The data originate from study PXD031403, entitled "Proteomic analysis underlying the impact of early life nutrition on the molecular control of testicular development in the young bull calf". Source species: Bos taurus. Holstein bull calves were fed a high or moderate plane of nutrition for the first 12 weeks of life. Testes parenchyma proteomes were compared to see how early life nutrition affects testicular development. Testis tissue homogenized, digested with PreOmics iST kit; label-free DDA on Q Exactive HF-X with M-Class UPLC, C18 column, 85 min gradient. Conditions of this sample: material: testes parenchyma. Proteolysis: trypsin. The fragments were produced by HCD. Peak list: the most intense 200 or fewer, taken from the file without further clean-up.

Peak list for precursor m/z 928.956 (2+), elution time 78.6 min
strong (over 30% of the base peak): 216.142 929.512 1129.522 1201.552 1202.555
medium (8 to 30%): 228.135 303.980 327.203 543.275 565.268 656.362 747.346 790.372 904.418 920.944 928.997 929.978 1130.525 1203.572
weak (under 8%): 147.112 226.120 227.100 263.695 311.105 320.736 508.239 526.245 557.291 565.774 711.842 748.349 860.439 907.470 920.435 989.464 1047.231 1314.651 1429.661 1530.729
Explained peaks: 1201.552 = y10 | 1202.555 = y10 isotope | 228.135 = b2 | 543.275 = b5 | 747.346 = y6 | 656.362 = b6 | 327.203 = b3 | 920.944 = precursor-NH3++ isotope | 989.464 = y8 | 748.349 = y6 isotope | 526.245 = b5-NH3 | 1314.651 = y11 | 1429.661 = y12 | 860.439 = y7 | 920.435 = precursor-NH3++ | 1530.729 = y13
Top hit: INVTDIPDELPESQMR (99%)
Chemical formula: C78H129N21O29S
Calculated mass: 1855.8986 Da
Bonds covered: 8 of 15
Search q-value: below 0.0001
Protein match: N-myc-interactor (NMI, Q3ZCL3)
Protein's organism: Bos taurus
Measured neutral mass: 1855.897 Da
Order not fixed by the main ion series: I1-N2, P7-D8, P11-R16